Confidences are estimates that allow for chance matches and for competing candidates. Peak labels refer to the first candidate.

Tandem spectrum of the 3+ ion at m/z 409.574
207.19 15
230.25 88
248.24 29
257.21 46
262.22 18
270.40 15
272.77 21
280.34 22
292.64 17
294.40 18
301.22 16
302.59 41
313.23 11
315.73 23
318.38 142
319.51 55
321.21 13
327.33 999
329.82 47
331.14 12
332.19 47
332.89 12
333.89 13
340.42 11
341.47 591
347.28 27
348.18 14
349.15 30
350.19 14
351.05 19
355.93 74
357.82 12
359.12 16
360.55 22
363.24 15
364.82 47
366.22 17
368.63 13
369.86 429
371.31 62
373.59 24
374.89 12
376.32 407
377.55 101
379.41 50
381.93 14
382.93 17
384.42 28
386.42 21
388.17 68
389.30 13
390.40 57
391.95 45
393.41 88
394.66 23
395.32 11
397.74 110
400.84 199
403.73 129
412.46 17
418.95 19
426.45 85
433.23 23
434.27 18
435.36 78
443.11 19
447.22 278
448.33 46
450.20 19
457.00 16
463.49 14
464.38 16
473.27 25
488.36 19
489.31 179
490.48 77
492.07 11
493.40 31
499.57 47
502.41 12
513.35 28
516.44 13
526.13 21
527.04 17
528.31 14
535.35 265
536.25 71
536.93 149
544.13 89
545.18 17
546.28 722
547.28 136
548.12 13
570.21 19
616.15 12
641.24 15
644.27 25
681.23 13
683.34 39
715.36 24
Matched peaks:
341.47,b4^2+
369.86,b5^2+
376.32,y1
403.73,p-H2O^3+
426.45,b6^2+
447.22,b2
448.33,b2 iso1
489.31,y2
490.48,y2 iso1
544.13,b3
545.18,b3 iso1
546.28,y3
547.28,y3 iso1
683.34,y4
Ranked matches: {"[+229.1629]-C[+57.0215]GPHGLK[+229.1629]": 0.98}
PTMs: a TMT 6/10/11-plex tag on the N-terminus, carbamidomethylation on C1 and a TMT 6/10/11-plex tag on K7
Elemental formula: C48[13C]8H93N13[15N]2O13S
Calculated mass: 1225.7007 Da
Protein: Tight junction protein 1 (TJP1, Q07157)
Protein positions: 1700-1706

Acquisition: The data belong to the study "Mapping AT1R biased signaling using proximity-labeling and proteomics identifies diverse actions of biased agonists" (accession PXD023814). Organism of origin: Homo sapiens. enzyme=trypsin. Fragmentation was done with CID. The fragment scans are low resolution (about ±0.5 m/z).